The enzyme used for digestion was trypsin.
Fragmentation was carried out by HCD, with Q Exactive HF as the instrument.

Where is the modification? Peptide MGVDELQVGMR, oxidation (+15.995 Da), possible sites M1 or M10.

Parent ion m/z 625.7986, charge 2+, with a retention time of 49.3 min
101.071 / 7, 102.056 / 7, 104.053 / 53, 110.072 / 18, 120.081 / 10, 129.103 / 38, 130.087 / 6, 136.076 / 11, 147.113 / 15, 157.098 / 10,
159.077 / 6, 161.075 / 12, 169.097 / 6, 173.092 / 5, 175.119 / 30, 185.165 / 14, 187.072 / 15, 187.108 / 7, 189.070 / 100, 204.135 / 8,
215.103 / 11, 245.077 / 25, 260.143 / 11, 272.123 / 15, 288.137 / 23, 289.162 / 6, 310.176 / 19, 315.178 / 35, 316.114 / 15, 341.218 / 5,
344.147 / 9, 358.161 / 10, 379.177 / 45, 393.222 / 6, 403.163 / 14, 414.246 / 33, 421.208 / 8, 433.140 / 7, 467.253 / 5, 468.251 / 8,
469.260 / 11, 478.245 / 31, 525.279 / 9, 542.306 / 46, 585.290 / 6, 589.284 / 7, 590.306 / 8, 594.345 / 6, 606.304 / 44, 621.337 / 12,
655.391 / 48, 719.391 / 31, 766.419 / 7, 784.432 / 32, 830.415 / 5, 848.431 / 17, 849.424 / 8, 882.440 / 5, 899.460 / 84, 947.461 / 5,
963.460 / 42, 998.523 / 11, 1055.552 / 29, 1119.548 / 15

The modified site is M10, giving MGVDELQVGM[Oxidation]R. Ion evidence (b2+ at 189.070, y3+ at 379.177 and y5+ at 606.304) fits M10, not M1.

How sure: firm
Fragment annotation: 175.119 -> y1+; 379.177 -> y3+; 478.245 -> y4+; 606.304 -> y5+; 719.391 -> y6+; 848.431 -> y7+; 963.460 -> y8+; 1119.548 -> y10+; 189.070 -> b2+; 288.137 -> b3+; 403.163 -> b4+; 315.178 -> y3-CH4SO+; 414.246 -> y4-CH4SO+; 542.306 -> y5-CH4SO+; 655.391 -> y6-CH4SO+; 784.432 -> y7-CH4SO+; 830.415 -> y7-H2O+; 899.460 -> y8-CH4SO+; 998.523 -> y9-CH4SO+; 1055.552 -> y10-CH4SO+; 161.075 -> a2+; 260.143 -> a3+; 272.123 -> int GVD; 341.218 -> int LQV; 344.147 -> int VDE; 358.161 -> int DEL; 101.071 -> immonium Q; 102.056 -> immonium E; 104.053 -> immonium M